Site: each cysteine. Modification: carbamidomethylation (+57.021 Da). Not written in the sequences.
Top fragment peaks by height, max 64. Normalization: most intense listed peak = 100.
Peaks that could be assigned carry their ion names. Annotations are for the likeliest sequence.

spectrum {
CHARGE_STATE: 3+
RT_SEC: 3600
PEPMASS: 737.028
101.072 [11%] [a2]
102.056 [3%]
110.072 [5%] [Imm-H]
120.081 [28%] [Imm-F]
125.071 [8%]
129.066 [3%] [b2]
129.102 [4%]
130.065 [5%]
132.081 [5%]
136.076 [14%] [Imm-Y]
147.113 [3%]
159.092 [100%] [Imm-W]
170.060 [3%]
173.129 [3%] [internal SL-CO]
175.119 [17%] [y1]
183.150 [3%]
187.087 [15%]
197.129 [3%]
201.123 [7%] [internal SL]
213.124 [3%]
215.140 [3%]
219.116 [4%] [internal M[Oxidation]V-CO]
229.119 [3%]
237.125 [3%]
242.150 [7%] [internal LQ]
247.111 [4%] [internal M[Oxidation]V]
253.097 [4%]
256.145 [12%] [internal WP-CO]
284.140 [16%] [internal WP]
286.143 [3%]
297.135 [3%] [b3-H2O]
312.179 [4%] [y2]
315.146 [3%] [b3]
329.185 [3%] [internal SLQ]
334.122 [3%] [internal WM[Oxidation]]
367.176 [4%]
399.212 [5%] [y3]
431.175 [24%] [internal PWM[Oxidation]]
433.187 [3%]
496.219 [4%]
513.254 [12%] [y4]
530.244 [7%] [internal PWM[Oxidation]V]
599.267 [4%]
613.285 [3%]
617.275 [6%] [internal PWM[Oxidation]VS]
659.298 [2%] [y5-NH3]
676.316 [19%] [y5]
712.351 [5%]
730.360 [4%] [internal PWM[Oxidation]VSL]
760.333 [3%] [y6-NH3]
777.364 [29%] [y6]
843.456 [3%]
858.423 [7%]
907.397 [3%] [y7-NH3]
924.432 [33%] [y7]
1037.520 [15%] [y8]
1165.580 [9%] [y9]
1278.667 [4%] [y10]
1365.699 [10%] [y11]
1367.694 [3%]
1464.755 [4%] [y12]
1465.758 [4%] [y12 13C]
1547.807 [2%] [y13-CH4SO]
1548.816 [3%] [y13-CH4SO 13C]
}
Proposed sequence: GAWPWM[Oxidation]VSLQIFTYNSHR
Estimated probability: 99%
PTMs: oxidation on M6
Calculated mass: 2208.0575 Da
Bond coverage: 14 of 17
Protein: Acrosin (ACR, P10323)
Protein positions: 52-69
Species: Homo sapiens
Order taken from the database: G1-A2, P4-M6

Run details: Species: Homo sapiens. Recorded for this sample: material: ejaculated spermatozoa. MS2 fragmentation method: HCD.